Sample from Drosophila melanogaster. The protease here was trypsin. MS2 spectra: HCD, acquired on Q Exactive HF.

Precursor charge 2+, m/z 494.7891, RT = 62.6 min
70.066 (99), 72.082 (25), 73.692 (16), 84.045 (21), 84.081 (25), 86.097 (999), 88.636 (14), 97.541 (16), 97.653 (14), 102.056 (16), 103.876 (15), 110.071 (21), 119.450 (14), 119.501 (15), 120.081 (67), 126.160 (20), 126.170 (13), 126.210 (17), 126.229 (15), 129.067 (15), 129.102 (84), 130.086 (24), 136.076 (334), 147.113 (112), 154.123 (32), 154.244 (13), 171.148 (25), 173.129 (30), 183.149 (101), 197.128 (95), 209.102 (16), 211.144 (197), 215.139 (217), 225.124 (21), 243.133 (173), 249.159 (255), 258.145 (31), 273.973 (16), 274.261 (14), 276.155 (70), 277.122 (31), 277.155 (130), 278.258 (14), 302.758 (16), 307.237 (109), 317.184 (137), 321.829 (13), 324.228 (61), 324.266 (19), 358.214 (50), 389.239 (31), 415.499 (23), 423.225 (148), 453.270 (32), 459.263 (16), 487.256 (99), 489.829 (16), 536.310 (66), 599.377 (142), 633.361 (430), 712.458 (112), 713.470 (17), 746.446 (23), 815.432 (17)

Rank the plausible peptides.
ELIPLFEK (99%)

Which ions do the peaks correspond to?
147.11 -> y1, 276.16 -> y2, 423.23 -> y3, 536.31 -> y4, 633.36 -> y5, 317.18 -> y5^2+, 746.45 -> y6, 243.13 -> b2, 453.27 -> b4, 129.10 -> y1-H2O, 130.09 -> y1-NH3, 258.15 -> y2-H2O, 225.12 -> b2-H2O, 102.06 -> a1, 215.14 -> a2, 183.15 -> internal IP-CO, 211.14 -> internal IP, 324.23 -> internal LIP, 358.21 -> internal PLF, 487.26 -> internal PLFE, 70.07 -> immonium P, 84.05 -> immonium E-H2O, 84.08 -> immonium K-NH3, 86.10 -> immonium L/I, 120.08 -> immonium F

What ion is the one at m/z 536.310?
It is y4 at m/z 536.310: the last 4 residues (LFEK), charge 1+.

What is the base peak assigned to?
m/z 86.097 is identified as immonium L/I, representing the immonium ion of leucine or isoleucine.

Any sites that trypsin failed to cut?
No site was missed.

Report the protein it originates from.
Phosphatase Herzog (hzg, M9PFN0), residues 258 to 265.